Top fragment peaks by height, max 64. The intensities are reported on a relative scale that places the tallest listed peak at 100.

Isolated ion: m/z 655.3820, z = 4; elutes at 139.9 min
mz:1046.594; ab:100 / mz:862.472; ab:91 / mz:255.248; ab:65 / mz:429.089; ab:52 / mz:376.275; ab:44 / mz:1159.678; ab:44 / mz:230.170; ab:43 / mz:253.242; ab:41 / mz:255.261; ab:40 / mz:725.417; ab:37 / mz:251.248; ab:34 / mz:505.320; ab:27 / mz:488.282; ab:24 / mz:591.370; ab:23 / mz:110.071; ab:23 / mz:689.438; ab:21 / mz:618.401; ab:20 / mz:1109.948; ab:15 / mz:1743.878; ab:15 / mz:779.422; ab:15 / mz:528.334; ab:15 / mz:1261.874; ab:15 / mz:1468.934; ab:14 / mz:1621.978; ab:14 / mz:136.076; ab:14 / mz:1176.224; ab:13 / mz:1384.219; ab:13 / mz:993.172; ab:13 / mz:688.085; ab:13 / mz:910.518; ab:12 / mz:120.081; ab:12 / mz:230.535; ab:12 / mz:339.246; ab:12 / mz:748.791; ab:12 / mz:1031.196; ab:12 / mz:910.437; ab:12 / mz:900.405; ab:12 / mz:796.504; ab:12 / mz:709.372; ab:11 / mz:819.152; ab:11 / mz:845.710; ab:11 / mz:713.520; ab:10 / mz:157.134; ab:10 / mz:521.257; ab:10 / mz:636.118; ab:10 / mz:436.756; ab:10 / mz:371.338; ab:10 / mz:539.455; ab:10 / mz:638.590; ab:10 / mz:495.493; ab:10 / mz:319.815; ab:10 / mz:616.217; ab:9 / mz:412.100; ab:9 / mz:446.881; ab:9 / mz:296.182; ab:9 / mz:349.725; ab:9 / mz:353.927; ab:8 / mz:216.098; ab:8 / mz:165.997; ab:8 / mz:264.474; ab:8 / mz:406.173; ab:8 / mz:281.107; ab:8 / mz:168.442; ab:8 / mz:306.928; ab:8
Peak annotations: y1 at 376.275 | y2 at 505.320 | y3 at 618.401 | y4 at 689.438 | b6 at 725.417 | b7 at 862.472 | b8²⁺ at 488.282 | b9 at 1046.594 | b10 at 1159.678 | b14-H2O²⁺ at 779.422 | imm(H) at 110.071 | tag ion at 230.170
Shortlist: {"[TMT6plex]-GGPGVQHIALNTSNIIQAIEK[TMT6plex]": 0.90}
PTMs: a TMT 6/10/11-plex tag on the N-terminus and a TMT 6/10/11-plex tag on K21
Calculated monoisotopic mass: 2617.4957 Da
Mass error: +1.2 ppm
Bond coverage: 9 of 20
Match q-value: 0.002
Precursor neutral mass: 2617.499 Da
Residues the ladder does not order: G1-Q6, N11-Q17

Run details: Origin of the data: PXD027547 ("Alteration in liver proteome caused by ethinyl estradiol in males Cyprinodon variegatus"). The analysed material came from Cyprinodon variegatus. Enzymatic digestion was performed using trypsin. Mass spectrometer: LTQ Orbitrap Elite.